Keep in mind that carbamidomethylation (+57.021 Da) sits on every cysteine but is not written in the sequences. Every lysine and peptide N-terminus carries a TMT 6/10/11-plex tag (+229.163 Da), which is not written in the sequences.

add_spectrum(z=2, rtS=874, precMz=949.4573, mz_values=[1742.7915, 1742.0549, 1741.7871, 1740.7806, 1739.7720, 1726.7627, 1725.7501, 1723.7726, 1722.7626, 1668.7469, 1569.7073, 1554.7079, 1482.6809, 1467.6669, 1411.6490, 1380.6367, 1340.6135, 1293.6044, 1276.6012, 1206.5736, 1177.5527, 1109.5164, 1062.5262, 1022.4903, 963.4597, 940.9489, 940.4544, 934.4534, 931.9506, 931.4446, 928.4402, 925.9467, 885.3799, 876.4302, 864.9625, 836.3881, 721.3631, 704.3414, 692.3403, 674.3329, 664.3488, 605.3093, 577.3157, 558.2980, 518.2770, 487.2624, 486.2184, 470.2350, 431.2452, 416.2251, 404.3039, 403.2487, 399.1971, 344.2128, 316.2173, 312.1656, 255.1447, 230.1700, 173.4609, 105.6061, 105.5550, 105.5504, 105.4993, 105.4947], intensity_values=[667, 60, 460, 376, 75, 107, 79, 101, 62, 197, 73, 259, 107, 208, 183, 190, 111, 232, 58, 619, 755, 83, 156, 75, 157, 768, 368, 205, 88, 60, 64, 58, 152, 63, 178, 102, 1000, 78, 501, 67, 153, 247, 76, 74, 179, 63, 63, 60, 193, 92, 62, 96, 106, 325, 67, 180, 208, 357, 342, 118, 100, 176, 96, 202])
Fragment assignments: 416.2251 -> y4; 487.2624 -> y5; 558.2980 -> y6; 721.3631 -> y7; 836.3881 -> y8; 1022.4903 -> y10; 1109.5164 -> y11; 1206.5736 -> y12; 1293.6044 -> y13; 1380.6367 -> y14; 1467.6669 -> y15; 1554.7079 -> y16; 344.2128 -> b1; 431.2452 -> b2; 518.2770 -> b3; 605.3093 -> b4; 692.3403 -> b5; 876.4302 -> b7; 963.4597 -> b8; 1062.5262 -> b9; 1177.5527 -> b10; 1340.6135 -> b11; 1411.6490 -> b12; 1482.6809 -> b13; 255.1447 -> y2-NH3; 312.1656 -> y3-NH3; 399.1971 -> y4-NH3; 470.2350 -> y5-NH3; 704.3414 -> y7-NH3; 674.3329 -> b5-H2O; 316.2173 -> a1; 403.2487 -> a2; 577.3157 -> a4; 664.3488 -> a5; 940.4544 -> precursor-H2O²⁺; 940.9489 -> precursor-NH3²⁺; 486.2184 -> int PSSVD; 230.1700 -> intact tag
Best candidate: NSSSSPSSVDYAASGPR
Confidence in the match: firm, 99%
Calculated mass: 1896.9016 Da | Precursor error: -0.8 ppm | Explained intensity: 67% | Source protein: Spermatogenesis-associated protein 7 (SPATA7, Q9P0W8) | Neutral mass: 1896.900 Da | Residues the ladder does not order: S14-R17

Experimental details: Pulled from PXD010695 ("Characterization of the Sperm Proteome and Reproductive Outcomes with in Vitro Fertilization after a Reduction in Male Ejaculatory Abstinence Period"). Source species: Homo sapiens. Digest: trypsin. Instrument: Orbitrap Fusion; fragmentation: HCD.